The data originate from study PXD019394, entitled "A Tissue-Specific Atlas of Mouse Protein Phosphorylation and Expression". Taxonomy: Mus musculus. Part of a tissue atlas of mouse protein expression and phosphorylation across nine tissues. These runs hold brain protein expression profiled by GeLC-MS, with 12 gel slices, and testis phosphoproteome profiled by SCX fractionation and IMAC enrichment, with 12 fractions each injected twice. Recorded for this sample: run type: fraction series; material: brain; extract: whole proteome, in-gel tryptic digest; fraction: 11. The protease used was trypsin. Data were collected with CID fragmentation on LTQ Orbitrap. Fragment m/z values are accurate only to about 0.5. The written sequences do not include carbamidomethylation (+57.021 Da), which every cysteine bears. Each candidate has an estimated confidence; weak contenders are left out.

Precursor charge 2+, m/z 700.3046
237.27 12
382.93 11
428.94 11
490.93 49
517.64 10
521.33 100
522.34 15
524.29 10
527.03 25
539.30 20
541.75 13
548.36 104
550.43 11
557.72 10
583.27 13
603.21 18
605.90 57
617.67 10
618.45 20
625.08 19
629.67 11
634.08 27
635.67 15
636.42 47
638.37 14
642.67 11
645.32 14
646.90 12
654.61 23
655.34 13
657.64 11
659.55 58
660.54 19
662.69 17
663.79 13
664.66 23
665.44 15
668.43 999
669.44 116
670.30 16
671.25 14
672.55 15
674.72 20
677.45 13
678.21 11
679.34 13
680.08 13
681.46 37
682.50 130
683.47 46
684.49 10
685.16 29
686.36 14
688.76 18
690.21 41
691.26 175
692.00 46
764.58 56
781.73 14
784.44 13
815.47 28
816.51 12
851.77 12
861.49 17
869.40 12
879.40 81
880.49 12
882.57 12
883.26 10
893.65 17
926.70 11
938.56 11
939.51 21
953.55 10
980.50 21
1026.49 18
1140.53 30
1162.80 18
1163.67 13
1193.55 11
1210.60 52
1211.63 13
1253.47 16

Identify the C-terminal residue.
Residue: lysine (K).

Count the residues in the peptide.
Its length is 11 residues.

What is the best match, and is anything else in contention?
#1 [Acetyl]-M[Oxidation]DDSEKDFNLK, probability 0.99

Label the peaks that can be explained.
ion	m/z
y8++	490.93
y4+	521.33
y4+ M+1	522.34
y9++	548.36
y10++	605.90
parent-H2O++	691.26
y6+	764.58
b7+	879.40
b7+ M+1	880.49
y8+	980.50
b9+	1140.53
y10+	1210.60
y10+ M+1	1211.63

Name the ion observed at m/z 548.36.
Peak at m/z 548.36, assigned y9++: the last 9 residues (DSEKDFNLK), charge 2+.

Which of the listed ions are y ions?
y4, y6, y8, y9 and y10.

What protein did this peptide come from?
Ceramide-1-phosphate transfer protein (Cptp, Q8BS40), residues 1 to 11.